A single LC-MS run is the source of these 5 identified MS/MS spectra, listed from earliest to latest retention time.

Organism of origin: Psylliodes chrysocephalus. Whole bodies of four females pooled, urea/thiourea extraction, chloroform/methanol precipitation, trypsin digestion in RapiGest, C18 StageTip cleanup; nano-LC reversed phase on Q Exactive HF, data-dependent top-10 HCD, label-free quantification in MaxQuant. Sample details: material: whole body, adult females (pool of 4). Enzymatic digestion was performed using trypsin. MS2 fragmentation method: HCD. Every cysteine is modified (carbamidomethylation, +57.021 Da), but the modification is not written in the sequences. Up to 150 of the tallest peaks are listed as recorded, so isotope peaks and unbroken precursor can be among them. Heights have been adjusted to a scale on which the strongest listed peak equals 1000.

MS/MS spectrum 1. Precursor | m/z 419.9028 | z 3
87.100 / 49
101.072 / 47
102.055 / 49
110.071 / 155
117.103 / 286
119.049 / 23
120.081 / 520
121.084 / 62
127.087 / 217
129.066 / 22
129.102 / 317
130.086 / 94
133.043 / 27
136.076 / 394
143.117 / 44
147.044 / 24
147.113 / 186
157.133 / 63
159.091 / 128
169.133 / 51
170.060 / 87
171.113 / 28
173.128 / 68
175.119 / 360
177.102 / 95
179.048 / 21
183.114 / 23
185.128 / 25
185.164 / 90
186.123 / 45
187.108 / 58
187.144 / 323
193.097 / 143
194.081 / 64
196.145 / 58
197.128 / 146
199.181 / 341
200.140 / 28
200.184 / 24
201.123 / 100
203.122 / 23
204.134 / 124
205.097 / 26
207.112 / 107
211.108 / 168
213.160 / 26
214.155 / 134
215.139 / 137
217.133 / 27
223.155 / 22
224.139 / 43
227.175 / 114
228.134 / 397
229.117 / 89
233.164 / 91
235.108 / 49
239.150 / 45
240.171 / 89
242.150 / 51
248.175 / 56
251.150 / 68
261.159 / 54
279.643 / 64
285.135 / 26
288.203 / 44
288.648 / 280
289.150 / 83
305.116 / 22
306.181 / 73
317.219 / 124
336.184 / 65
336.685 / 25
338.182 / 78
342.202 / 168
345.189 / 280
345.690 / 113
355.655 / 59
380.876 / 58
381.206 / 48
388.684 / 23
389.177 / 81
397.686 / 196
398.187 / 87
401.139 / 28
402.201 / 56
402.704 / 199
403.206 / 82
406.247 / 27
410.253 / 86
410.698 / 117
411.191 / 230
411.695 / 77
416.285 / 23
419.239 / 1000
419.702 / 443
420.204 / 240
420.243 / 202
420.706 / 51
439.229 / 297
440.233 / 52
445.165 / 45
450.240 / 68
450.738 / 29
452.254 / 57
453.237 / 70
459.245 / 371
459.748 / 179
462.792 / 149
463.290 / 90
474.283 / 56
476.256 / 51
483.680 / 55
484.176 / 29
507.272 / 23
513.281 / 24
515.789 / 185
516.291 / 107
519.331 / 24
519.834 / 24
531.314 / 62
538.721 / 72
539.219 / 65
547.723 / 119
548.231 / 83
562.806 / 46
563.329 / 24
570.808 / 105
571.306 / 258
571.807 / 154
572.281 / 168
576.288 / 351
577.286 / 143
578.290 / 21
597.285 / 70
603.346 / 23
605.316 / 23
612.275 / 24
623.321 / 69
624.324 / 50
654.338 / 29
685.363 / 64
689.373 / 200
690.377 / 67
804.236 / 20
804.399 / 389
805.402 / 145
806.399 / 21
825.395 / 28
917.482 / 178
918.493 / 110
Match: VQILDIHTYR
Probability correct: 99%
Monoisotopic mass: 1256.6877 Da
Precursor error: -0.9 ppm
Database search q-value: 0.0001
Protein match: Vesicle-fusing ATPase (PSYICH_LOCUS3864, A0A9P0G5F4)
Order not shown by the fragments: V1-Q2
Peak assignments: 228.134 is b2 | 136.076 is Imm-Y | 804.399 is y6 | 459.245 is y7^2 | 175.119 is y1 | 576.288 is y4 | 439.229 is y3 | 345.189 is y5^2 | 288.648 is y4^2 | 571.306 is y9-NH3^2 | 689.373 is y5 | 402.704 is y6^2 | 515.789 is y8^2 | 459.748 is y7^2 iso1 | 917.482 is y7 | 211.108 is b2-NH3 | 342.202 is int(ILD) | 110.071 is Imm-H | 571.807 is y9-NH3^2 iso1 | 805.402 is y6 iso1 | 345.690 is y5^2 iso1 | 918.493 is y7 iso1 | 516.291 is y8^2 iso1 | 570.808 is y9-H2O^2 | 289.150 is y4^2 iso1 | 403.206 is y6^2 iso1 | 338.182 is y2 | 450.240 is y7-H2O^2 | 690.377 is y5 iso1 | 336.184 is y5-H2O^2 | 279.643 is y4-H2O^2 | 452.254 is b8-NH3^2 | 440.233 is y3 iso1 | 101.072 is Imm-Q | 450.738 is y7-H2O^2 iso1 | 200.140 is a2 | 336.685 is y5-H2O^2 iso1 | 507.272 is y8-NH3^2 | 806.399 is y6 iso2

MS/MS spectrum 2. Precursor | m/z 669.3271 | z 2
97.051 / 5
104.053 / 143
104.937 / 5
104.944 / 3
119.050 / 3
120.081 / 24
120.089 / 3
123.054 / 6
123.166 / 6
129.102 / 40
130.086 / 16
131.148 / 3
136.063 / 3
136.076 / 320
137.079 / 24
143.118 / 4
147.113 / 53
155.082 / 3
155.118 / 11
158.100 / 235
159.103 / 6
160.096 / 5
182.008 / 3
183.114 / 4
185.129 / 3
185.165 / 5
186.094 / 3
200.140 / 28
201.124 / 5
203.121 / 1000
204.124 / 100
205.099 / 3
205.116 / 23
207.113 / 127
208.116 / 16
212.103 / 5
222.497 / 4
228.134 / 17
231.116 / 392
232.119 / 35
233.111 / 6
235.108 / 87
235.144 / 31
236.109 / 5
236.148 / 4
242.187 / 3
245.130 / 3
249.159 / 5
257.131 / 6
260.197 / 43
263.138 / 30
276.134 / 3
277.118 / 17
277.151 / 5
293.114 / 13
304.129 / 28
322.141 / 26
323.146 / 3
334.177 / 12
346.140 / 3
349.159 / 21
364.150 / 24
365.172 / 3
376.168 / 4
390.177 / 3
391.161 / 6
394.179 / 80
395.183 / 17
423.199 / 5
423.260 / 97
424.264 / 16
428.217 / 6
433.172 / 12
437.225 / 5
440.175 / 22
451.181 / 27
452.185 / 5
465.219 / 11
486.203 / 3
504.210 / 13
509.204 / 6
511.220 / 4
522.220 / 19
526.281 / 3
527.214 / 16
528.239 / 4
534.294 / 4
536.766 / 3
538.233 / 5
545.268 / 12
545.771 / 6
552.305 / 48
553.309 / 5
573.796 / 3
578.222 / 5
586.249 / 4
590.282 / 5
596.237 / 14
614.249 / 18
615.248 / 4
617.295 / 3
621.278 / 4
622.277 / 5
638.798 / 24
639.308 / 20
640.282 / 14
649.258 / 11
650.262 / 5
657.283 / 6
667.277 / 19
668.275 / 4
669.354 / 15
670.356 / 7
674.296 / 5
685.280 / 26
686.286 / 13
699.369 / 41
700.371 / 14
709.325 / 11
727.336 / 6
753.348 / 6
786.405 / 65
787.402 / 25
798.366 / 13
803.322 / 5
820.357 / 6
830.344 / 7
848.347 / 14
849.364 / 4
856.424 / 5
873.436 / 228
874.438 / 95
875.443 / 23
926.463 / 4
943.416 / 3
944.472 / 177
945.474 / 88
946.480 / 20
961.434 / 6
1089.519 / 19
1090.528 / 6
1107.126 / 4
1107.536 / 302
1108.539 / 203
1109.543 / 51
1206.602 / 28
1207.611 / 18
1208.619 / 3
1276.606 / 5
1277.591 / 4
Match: MVYASSFEYLK
Probability correct: 99%
Monoisotopic mass: 1336.6373 Da
Precursor error: +1.7 ppm
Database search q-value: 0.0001
Protein match: ADF-H domain-containing protein (PSYICH_LOCUS6932, A0A9P0CVM0)
Order not shown by the fragments: none
Peak assignments: 203.121 is a2 | 231.116 is b2 | 136.076 is Imm-Y | 1107.536 is y9 | 873.436 is y7 | 1108.539 is y9 iso1 | 944.472 is y8 | 104.053 is Imm-M | 207.113 is int(YA-CO) | 204.124 is a2 iso1 | 423.260 is y3 | 874.438 is y7 iso1 | 945.474 is y8 iso1 | 235.108 is int(YA) | 394.179 is b3 | 786.405 is y6 | 147.113 is y1 | 1109.543 is y9 iso2 | 552.305 is y4 | 260.197 is y2 | 699.369 is y5 | 129.102 is y1-H2O | 232.119 is b2 iso1 | 235.144 is int(VY-CO) | 263.138 is int(VY) | 1206.602 is y10 | 304.129 is int(YAS-H2O) | 451.181 is int(SSFE) | 322.141 is int(YAS) | 787.402 is y6 iso1 | 364.150 is int(SFE) | 137.079 is Imm-Y iso1 | 120.081 is Imm-F | 875.443 is y7 iso2 | 946.480 is y8 iso2 | 1089.519 is y9-H2O | 1207.611 is y10 iso1 | 395.183 is b3 iso1 | 277.118 is int(FE) | 527.214 is int(SFEY) | 424.264 is y3 iso1 | 208.116 is int(YA-CO) iso1 | 130.086 is y1-NH3 | 700.371 is y5 iso1 | 293.114 is int(EY) | 334.177 is int(VYA) | 545.268 is y9-H2O^2 | 465.219 is b4 | 1090.528 is y9-H2O iso1 | 428.217 is y7-H2O^2 | 545.771 is y9-H2O^2 iso1 | 452.185 is int(SSFE) iso1 | 553.309 is y4 iso1 | 236.109 is int(YA) iso1 | 437.225 is y7^2 | 534.294 is y4-H2O | 926.463 is y8-H2O | 236.148 is int(VY-CO) iso1 | 376.168 is b3-H2O | 1208.619 is y10 iso2 | 323.146 is int(YAS) iso1 | 346.140 is int(SFE-H2O) | 242.187 is y2-H2O

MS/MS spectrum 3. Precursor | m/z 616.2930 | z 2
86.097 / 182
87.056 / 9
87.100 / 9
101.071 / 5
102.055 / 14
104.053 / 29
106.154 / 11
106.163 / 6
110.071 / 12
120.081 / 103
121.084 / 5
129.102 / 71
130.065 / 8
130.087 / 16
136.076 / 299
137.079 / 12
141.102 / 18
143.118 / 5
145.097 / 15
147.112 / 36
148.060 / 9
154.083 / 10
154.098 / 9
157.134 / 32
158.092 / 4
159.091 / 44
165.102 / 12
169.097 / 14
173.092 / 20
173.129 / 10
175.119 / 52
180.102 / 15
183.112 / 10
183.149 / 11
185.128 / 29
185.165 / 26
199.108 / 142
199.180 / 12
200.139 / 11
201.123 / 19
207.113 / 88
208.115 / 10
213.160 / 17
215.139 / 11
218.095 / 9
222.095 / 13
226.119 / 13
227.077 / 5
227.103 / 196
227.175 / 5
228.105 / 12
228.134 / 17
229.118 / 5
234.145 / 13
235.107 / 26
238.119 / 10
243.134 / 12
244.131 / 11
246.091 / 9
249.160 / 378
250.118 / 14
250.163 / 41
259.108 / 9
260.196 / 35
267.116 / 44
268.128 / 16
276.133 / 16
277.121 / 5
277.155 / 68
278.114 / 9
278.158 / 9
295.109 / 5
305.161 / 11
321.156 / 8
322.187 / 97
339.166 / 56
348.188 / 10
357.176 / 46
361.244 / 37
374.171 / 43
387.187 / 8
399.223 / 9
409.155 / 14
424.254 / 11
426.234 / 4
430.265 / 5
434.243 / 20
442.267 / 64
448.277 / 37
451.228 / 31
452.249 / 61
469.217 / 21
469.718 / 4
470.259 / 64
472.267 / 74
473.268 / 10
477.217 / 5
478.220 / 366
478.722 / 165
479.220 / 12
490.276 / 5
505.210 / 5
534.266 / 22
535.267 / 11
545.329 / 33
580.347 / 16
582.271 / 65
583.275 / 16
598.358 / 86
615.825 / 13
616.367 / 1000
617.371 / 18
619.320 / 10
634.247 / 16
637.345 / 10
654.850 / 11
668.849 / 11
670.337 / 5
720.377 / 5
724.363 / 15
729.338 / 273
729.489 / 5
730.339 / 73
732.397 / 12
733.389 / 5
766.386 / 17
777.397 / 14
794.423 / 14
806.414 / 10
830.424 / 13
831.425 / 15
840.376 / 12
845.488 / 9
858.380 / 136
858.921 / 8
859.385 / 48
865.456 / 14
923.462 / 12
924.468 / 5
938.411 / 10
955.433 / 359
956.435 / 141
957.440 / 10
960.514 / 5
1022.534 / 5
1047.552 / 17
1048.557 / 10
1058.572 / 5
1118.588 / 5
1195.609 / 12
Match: YLPEFMEFR
Probability correct: 99%
Monoisotopic mass: 1230.5743 Da
Precursor error: -2.3 ppm
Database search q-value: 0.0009
Protein match: Uroporphyrinogen decarboxylase (PSYICH_LOCUS4546, A0A9P0CQX9)
Order not shown by the fragments: Y1-L2
Peak assignments: 249.160 is a2 | 478.220 is y7^2 | 955.433 is y7 | 136.076 is Imm-Y | 729.338 is y5 | 227.103 is int(PE) | 86.097 is Imm-L/I | 478.722 is y7^2 iso1 | 199.108 is int(PE-CO) | 956.435 is y7 iso1 | 858.380 is y6 | 120.081 is Imm-F | 322.187 is y2 | 730.339 is y5 iso1 | 277.155 is b2 | 582.271 is y4 | 175.119 is y1 | 859.385 is y6 iso1 | 374.171 is int(PEF) | 250.163 is a2 iso1 | 451.228 is y3 | 104.053 is Imm-M | 469.217 is y7-H2O^2 | 583.275 is y4 iso1 | 102.055 is Imm-E | 137.079 is Imm-Y iso1 | 840.376 is y6-H2O | 479.220 is y7^2 iso2 | 228.105 is int(PE) iso1 | 305.161 is y2-NH3 | 938.411 is y7-NH3 | 957.440 is y7 iso2 | 278.158 is b2 iso1 | 87.100 is Imm-L/I iso1 | 505.210 is int(PEFM) | 121.084 is Imm-F iso1 | 469.718 is y7-H2O^2 iso1 | 158.092 is y1-NH3

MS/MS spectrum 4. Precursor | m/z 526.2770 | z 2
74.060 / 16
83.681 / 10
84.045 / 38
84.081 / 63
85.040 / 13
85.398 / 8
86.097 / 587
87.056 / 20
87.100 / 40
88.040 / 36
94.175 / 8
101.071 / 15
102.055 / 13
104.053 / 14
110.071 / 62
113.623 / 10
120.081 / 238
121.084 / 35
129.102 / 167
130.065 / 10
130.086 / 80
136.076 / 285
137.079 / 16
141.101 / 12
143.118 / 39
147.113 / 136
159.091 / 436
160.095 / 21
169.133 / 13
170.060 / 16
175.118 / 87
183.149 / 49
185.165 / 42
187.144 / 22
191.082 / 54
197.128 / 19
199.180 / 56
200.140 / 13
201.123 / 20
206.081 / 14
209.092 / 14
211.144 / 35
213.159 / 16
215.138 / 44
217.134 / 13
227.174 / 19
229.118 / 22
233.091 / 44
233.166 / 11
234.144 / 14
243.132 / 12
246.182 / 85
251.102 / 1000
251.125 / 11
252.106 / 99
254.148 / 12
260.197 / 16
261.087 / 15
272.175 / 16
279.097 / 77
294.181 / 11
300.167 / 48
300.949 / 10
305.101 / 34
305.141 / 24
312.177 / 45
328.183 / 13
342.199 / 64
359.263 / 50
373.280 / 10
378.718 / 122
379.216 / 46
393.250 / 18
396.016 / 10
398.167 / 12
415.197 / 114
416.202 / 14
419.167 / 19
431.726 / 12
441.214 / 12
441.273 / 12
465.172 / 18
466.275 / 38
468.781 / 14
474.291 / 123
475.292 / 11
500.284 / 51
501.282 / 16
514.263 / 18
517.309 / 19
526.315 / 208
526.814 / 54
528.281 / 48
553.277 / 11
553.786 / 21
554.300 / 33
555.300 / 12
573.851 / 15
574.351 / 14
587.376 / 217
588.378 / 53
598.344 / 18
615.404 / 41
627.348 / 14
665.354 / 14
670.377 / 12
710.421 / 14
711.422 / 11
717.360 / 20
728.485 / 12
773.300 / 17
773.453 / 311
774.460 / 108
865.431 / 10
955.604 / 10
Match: DYWLDIVK
Probability correct: 99%
Monoisotopic mass: 1050.5386 Da
Precursor error: +0.8 ppm
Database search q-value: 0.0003
Protein match: Peptidase M3A/M3B catalytic domain-containing protein (PSYICH_LOCUS12174, A0A9P0CY59)
Order not shown by the fragments: D1-Y2
Peak assignments: 251.102 is a2 | 86.097 is Imm-L/I | 159.091 is Imm-W | 773.453 is y6 | 136.076 is Imm-Y | 587.376 is y5 | 129.102 is y1-H2O | 147.113 is y1 | 474.291 is y4 | 378.718 is y6-NH3^2 | 415.197 is int(WLD) | 774.460 is y6 iso1 | 252.106 is a2 iso1 | 246.182 is y2 | 130.086 is y1-NH3 | 279.097 is b2 | 342.199 is int(LDI) | 84.081 is Imm-K-NH3 | 588.378 is y5 iso1 | 359.263 is y3 | 300.167 is int(WL) | 528.281 is int(WLDI) | 379.216 is y6-NH3^2 iso1 | 185.165 is int(IV-CO) | 87.100 is Imm-L/I iso1 | 88.040 is a1 | 229.118 is int(LD) | 160.095 is Imm-W iso1 | 201.123 is int(LD-CO) | 465.172 is b3 | 137.079 is Imm-Y iso1 | 213.159 is int(IV) | 272.175 is int(WL-CO) | 261.087 is b2-H2O | 416.202 is int(WLD) iso1 | 328.183 is int(DIV) | 475.292 is y4 iso1

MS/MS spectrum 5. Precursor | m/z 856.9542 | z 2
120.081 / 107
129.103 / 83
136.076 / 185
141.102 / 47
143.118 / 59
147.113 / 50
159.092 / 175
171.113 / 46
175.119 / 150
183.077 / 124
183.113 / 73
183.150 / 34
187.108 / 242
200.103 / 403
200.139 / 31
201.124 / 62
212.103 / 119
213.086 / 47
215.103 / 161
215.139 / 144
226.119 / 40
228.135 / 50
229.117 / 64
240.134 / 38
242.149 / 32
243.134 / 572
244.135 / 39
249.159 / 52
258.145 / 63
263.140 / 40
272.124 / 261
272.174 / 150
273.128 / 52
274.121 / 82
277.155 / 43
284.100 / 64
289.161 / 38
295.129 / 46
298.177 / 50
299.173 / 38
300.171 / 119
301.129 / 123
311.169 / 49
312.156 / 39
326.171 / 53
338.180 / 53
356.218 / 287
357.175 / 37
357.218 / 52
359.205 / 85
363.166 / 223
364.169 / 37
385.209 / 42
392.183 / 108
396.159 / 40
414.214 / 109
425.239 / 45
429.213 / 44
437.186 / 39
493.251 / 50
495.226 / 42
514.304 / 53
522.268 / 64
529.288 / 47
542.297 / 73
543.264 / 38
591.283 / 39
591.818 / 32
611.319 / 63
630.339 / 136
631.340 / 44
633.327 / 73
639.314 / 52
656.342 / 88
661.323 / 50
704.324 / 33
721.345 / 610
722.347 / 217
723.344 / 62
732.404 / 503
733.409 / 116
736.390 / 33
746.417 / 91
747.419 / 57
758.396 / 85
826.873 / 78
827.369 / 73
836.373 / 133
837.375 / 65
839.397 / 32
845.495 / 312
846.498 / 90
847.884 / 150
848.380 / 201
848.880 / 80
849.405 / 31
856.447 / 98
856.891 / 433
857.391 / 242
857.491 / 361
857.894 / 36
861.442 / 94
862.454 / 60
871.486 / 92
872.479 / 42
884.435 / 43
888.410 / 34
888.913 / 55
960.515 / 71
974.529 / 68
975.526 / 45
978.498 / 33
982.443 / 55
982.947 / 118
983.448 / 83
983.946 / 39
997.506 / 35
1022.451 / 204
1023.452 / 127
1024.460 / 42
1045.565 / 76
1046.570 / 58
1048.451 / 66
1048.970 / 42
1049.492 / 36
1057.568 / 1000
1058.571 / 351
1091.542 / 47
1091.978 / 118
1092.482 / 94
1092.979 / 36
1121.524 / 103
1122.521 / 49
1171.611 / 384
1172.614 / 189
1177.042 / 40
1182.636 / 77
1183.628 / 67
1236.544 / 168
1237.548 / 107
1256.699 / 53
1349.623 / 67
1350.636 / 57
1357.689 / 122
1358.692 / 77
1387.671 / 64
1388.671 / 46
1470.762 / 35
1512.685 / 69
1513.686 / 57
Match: IELWNPDIPIYSPR
Probability correct: 99%
Monoisotopic mass: 1711.8934 Da
Precursor error: +0.3 ppm
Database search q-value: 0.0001
Protein match: Uncharacterized protein (PSYICH_LOCUS9051, A0A9P0GAM3)
Order not shown by the fragments: I1-E2, P9-I10
Peak assignments: 1057.568 is y9 | 243.134 is b2 | 732.404 is y6 | 1171.611 is y10 | 1058.571 is y9 iso1 | 845.495 is y7 | 356.218 is b3 | 1172.614 is y10 iso1 | 136.076 is Imm-Y | 159.092 is Imm-W | 175.119 is y1 | 272.174 is y2 | 215.139 is a2 | 1357.689 is y11 | 733.409 is y6 iso1 | 414.214 is int(LWN) | 846.498 is y7 iso1 | 656.342 is b5 | 359.205 is y3 | 1358.692 is y11 iso1 | 542.297 is b4 | 960.515 is y8 | 522.268 is y4 | 514.304 is a4 | 326.171 is int(PDI) | 357.218 is b3 iso1 | 639.314 is b5-NH3 | 529.288 is y9^2 | 429.213 is int(ELW) | 244.135 is b2 iso1 | 1470.762 is y12